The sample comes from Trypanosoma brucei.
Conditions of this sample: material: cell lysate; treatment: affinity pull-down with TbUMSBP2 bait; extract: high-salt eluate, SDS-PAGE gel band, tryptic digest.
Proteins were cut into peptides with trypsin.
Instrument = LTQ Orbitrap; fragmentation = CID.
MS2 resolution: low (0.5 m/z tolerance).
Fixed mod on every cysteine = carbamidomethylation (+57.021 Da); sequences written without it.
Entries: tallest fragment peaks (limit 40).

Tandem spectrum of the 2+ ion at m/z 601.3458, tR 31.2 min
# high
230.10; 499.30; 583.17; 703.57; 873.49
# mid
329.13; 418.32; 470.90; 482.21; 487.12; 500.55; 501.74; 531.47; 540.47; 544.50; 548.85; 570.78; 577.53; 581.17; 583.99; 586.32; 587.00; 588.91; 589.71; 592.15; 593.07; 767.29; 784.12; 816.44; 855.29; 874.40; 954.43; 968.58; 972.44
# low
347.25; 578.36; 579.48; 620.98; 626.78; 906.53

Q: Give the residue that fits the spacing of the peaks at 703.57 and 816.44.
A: Gap 112.87: leucine or isoleucine (L/I), residue mass 113.08.

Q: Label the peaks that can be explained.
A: 230.10: b2, 329.13: b3, 347.25: y3, 418.32: y4, 482.21: b5-NH3, 487.12: y10^2, 499.30: b5, 531.47: y5, 703.57: y7, 816.44: y8, 855.29: b9, 873.49: y9, 874.40: y9 13C, 968.58: b10, 972.44: y10

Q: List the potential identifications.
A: DNVGLTAIALSK (prob. 99%)

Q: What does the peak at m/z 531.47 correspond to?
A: Identity of m/z 531.47: y5 - the last 5 residues (IALSK), charge 1+.